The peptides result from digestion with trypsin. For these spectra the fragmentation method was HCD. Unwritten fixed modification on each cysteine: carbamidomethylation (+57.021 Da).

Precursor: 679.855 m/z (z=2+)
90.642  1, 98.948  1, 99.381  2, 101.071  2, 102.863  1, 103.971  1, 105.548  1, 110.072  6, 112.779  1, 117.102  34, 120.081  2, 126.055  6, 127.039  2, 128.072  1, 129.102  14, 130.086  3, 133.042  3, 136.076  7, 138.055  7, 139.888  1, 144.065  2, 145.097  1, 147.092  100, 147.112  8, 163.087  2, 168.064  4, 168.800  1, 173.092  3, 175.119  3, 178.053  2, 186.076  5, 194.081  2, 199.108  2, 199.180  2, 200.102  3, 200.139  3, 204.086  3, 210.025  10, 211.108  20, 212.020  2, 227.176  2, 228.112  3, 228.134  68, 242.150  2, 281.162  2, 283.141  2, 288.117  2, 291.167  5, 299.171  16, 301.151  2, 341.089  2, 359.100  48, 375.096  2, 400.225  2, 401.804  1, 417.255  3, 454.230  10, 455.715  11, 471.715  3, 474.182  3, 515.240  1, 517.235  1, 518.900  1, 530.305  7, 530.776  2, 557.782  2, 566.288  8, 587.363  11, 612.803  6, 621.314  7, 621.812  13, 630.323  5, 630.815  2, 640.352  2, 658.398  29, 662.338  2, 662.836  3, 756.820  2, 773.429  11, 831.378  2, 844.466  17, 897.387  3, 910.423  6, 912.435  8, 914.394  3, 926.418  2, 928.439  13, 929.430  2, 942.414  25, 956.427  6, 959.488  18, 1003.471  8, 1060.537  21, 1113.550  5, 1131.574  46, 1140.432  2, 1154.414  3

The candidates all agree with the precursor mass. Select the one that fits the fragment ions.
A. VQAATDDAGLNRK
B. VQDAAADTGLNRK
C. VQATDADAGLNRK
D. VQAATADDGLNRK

Answer C: VQATDADAGLNRK.

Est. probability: 99%
Annotation:
101.071	Q immonium
129.102	y1-H2O
130.086	y1-NH3
145.097	int(AT-CO)
147.112	y1
173.092	int(AT)
200.102	int(QA)
200.139	a2
211.108	b2-NH3
228.134	b2
242.150	int(AGL)
281.162	b3-H2O
283.141	int(QAT-H2O)
288.117	int(ATD)
299.171	b3
301.151	int(QAT)
400.225	b4
417.255	y3
515.240	b5
530.776	y10^2
557.782	y11-NH3^2
566.288	y11^2
587.363	y5
621.314	y12-H2O^2
621.812	y12-NH3^2
630.323	y12^2
658.398	y6
773.429	y7
844.466	y8
959.488	y9
1060.537	y10
1113.550	y11-H2O
1131.574	y11